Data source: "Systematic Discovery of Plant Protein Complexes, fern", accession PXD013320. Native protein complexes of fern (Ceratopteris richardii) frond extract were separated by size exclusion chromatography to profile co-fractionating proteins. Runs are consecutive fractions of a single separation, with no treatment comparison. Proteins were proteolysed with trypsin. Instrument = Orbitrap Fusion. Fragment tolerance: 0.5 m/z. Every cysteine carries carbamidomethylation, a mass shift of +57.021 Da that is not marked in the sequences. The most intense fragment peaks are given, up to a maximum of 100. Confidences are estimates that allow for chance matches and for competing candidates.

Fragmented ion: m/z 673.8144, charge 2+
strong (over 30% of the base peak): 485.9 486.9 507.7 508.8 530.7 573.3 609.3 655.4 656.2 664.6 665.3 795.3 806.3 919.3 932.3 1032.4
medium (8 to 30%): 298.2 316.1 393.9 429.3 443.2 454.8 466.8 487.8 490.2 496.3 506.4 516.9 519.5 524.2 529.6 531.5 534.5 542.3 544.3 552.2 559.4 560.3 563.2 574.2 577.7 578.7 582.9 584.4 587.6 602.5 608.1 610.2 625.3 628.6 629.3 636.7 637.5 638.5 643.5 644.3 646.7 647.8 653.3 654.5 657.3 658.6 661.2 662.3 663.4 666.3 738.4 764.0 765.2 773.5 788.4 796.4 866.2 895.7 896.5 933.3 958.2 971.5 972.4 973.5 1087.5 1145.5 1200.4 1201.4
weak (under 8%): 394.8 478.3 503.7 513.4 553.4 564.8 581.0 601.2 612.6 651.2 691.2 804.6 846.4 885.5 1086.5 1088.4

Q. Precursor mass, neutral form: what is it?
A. 1345.614 Da, i.e. (m/z − 1.00728) × 2.

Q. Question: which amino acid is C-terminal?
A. Lysine, K.

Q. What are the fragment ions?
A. 298.2 b3-H2O; 316.1 b3; 466.8 y8++; 524.2 a5; 552.2 b5; 553.4 b5 M+1; 609.3 b6; 664.6 p-H2O++; 738.4 y6; 795.3 y7; 796.4 y7 M+1; 932.3 y8; 933.3 y8 M+1; 958.2 b9; 1087.5 b10; 1088.4 b10 M+1; 1200.4 b11; 1201.4 b11 M+1

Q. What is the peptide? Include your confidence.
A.
1. [Acetyl]-ADSVHGGYEELK 0.99

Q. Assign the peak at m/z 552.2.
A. Ion b5 is the peak at m/z 552.2: the first 5 residues (ADSVH), charge 1+.

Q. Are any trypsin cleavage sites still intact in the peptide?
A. Zero missed sites.

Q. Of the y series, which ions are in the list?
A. y6, y7 and y8.

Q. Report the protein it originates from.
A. Uncharacterized protein (KP509_18G061400, A0A8T2STD7), residues 2 to 13.